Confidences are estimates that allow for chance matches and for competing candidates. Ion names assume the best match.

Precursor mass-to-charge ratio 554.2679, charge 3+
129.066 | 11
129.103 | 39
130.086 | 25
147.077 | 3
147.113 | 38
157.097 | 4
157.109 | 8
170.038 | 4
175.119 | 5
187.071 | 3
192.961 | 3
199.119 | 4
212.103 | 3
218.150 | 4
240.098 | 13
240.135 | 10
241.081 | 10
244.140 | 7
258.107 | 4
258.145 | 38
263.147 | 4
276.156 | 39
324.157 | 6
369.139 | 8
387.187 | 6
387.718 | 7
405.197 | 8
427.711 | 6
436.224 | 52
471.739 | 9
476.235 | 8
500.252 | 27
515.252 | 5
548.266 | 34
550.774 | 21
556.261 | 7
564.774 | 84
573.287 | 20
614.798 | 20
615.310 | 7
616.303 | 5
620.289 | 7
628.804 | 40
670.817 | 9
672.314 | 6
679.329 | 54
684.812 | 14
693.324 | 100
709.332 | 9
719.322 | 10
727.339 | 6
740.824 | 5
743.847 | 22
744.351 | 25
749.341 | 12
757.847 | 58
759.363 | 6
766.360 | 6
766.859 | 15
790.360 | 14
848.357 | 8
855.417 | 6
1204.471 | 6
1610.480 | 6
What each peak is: 147.113 y1; 276.156 y2; 405.197 y3; 719.322 y6; 790.360 y7; 709.332 y13²⁺; 244.140 b2; 436.224 b8²⁺; 471.739 b9²⁺; 500.252 b10²⁺; 564.774 b11²⁺; 628.804 b12²⁺; 693.324 b13²⁺; 757.847 b14²⁺; 129.103 y1-H2O; 130.086 y1-NH3; 258.145 y2-H2O; 387.187 y3-H2O; 515.252 y4-H2O; 743.847 y14-H2O²⁺; 427.711 b8-NH3²⁺; 556.261 b11-NH3²⁺; 620.289 b12-NH3²⁺; 684.812 b13-NH3²⁺; 548.266 precursor-H2O³⁺; 129.066 AG internal; 187.071 DA internal; 240.098 EQ-H2O internal; 258.107 EQ internal; 744.351 y14-H2O²⁺ isotope
Proposed sequence: RSPTTRGDAGEQEEK
Assignment confidence: firm, 99%
Modified residues: none | Molecular formula: C65H109N23O28 | Calculated monoisotopic mass: 1659.7812 Da | Mass error: +0.4 ppm | Share of listed intensity explained: 71% | Bonds covered: 8 of 14 | From protein: Uncharacterized protein KIAA0513 (Kiaa0513, Q8R0A7) | Residues: 318-332 | Observed mass: 1659.782 Da | Stretches of unproven order: R1-S2, P3-D8

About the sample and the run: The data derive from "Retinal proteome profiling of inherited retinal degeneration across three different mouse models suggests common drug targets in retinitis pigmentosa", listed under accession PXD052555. Taxon: Mus musculus. The sample was digested using trypsin. Run on Q Exactive, fragmented with HCD.